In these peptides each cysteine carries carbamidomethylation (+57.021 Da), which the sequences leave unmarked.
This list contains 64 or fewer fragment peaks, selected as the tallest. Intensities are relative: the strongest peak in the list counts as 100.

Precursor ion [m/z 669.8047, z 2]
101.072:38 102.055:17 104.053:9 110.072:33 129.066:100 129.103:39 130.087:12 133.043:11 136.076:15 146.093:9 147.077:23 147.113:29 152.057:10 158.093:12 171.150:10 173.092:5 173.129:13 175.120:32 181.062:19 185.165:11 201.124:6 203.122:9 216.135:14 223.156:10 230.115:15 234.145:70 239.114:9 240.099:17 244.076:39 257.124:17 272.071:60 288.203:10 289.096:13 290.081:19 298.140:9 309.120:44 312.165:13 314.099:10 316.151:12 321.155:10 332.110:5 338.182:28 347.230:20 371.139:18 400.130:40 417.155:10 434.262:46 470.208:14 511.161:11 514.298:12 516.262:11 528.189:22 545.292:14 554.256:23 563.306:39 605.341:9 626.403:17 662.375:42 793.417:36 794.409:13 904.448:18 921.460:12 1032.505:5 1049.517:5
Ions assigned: y2 at 234.145, b2-H2O at 272.071, y4 at 434.262, y6 at 662.375, b3-H2O at 400.130, y1-H2O at 129.103, y5 at 563.306, imm(Q) at 101.072, y7 at 793.417, y1 at 147.113, b4-H2O at 528.189, y3 at 347.230, b2 at 290.081, y8-NH3 at 904.448, int(QQ) at 257.124, a1 at 102.055, y2-H2O at 216.135, y5-H2O at 545.292, int(SL-CO) at 173.129, int(CQ) at 289.096, int(VES) at 316.151, y1-NH3 at 130.087, imm(C(cam)) at 133.043, y9-H2O++ at 516.262, int(CQQ) at 417.155, imm(M) at 104.053, int(VES-H2O) at 298.140, int(SL) at 201.124, y9-NH3 at 1032.505
Match: ECQQMVESLSK - 0.99
Molecular formula: C53H91N15O21S2
Calculated monoisotopic mass: 1337.5955 Da
Precursor mass error: -0.5 ppm
Matched intensity: 52%
Bonds covered: 8 of 10
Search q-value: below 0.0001
Order not shown by the fragments: E1-C2

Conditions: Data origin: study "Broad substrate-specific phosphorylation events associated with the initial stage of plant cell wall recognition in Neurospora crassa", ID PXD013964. Species of origin: Neurospora crassa. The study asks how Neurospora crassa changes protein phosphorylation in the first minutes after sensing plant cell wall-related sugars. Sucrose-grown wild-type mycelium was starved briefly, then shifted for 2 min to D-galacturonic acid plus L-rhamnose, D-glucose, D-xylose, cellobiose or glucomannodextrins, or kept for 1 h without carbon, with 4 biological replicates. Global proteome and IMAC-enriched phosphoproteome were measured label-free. Sample conditions: strain: FGSC 2489; genotype: wild type; medium: Vogel's salts, pre-grown on 2% sucrose; treatment: cellobiose; dose: 0.5%; time: 2 minute. The protease used was trypsin. Acquisition was done on Q Exactive.